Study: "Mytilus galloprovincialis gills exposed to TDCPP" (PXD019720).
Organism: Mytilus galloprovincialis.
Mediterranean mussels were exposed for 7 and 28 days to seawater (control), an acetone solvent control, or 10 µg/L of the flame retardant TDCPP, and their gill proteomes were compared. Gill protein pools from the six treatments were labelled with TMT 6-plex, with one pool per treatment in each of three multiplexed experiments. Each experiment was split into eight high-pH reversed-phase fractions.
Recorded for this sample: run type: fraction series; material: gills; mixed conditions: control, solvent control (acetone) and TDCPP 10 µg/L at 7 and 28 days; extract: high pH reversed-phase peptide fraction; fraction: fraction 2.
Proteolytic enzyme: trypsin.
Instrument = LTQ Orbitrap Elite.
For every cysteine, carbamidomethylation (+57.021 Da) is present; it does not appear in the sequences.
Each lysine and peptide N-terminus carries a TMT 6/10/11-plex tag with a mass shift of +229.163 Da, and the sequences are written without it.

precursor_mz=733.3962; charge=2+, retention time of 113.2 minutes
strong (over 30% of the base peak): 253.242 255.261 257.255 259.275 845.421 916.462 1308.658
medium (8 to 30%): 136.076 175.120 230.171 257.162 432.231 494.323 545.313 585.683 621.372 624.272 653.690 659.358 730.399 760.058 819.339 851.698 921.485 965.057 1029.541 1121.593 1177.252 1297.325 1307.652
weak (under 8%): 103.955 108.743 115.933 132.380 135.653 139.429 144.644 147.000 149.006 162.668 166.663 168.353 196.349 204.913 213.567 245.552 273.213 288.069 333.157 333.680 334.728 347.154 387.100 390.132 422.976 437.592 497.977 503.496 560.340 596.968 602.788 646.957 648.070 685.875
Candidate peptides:
1. DSLNADAIYVR, high, 99%
Calculated monoisotopic mass: 1464.7775 Da
Bond coverage: 9 of 10
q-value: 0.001
Source protein: DnaJ homolog subfamily C member 7 (MGAL_10B065994, A0A8B6FTQ0)
Taxon: Mytilus galloprovincialis
Measured neutral mass: 1464.778 Da
Explained peaks:
- b6, 845.421
- b7, 916.462
- y5, 621.372
- y10, 1121.593
- Y immonium, 136.076
- b4, 659.358
- whole tag, 230.171
- b3, 545.313
- y8, 921.485
- b8, 1029.541
- y1, 175.120
- b2, 432.231
- b5, 730.399
- y2-17, 257.162